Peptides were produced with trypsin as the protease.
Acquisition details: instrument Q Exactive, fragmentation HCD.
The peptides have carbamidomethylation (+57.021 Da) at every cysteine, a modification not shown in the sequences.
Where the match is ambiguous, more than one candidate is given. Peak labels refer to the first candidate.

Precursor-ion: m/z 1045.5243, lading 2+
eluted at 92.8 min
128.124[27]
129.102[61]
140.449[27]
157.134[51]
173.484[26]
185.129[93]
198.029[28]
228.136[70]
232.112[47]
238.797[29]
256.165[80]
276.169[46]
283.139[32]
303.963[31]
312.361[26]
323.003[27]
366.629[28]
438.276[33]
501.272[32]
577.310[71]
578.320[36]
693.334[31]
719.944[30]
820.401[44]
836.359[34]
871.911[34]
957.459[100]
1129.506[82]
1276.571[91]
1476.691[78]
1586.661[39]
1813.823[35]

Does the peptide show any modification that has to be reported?
The answer is no.

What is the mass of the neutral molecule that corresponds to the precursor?
2089.034 Da, from (m/z − 1.00728) × 2.

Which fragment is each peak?
276.169 -> y2 +TR, 577.310 -> y5 +VMA, 820.401 -> y7 +QD, 957.459 -> y8 +H, 1129.506 -> y10 +GD, 1276.571 -> y11 +F, 1476.691 -> y13 +SI, 185.129 -> b2 +AI, 256.165 -> b3 +A, 501.272 -> b6 +ASS, 157.134 -> a2

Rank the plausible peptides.
1. AIAASSLSIFGDHQDVMATR - 99%